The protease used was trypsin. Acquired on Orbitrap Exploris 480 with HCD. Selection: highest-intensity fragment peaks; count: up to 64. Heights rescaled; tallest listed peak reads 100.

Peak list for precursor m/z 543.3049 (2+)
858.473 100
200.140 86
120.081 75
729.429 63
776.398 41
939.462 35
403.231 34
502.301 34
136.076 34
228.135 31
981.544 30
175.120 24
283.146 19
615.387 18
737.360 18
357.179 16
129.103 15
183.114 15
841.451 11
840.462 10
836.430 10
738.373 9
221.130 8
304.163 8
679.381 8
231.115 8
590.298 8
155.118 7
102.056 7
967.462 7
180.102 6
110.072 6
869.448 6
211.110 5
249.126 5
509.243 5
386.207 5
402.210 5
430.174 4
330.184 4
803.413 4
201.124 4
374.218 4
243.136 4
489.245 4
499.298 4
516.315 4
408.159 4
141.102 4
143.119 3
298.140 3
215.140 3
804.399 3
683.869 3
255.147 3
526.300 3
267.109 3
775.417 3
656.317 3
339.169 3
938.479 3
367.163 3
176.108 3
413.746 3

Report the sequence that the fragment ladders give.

The neutral mass of the precursor (m/z 543.3049, 2+) is 1084.595 Da.

y-ion series, C-terminus onward, starting at 19.018 (water plus a proton):
y1 175.120: +156.102 = R
y2 304.163: +129.043 = E
y3 403.231: +99.068 = V
y4 502.301: +99.070 = V
y5 615.387: +113.086 = L/I
y6 729.429: +114.042 = N
y7 858.473: +129.044 = E
Beyond the last y ion, up to the whole peptide (MH+): 227.13 = possibly A + R, or L/I + N, or Q + V (order not shown)

b ladder (N-terminus first), start = proton (1.007):
b2 228.135: +227.128 = possibly A + R, or L/I + N, or Q + V (order not shown)
b3 357.179: +129.044 = E

These steps get as far as [227.128 Da]ENLVVER, leaving the gaps open. Leu and Ile weigh the same, so both are written L.

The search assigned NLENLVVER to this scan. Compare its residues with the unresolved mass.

Gap 227.128 -> NL (227.127)
Its calculated mass is 1084.588 Da, and the precursor gives 1084.595.

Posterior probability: 99%
Interpreted peaks: {"immonium E": 102.056, "y1": 175.120, "a2": 200.140, "b2-17": 211.110, "int(LE-28)": 215.140, "b2": 228.135, "int(LE)": 243.136, "y2": 304.163, "b3-18": 339.169, "b3": 357.179, "y3-17": 386.207, "y3": 403.231, "y4": 502.301, "y5": 615.387, "y6": 729.429, "y7-18": 840.462, "y7-17": 841.451, "y7": 858.473}
Another precursor seems to contribute: FTVFTDAAGR, charge 2, m/z 542.78; its peaks: b2 249.126, y4 374.218, y5 489.245, y7 737.360, y8 836.430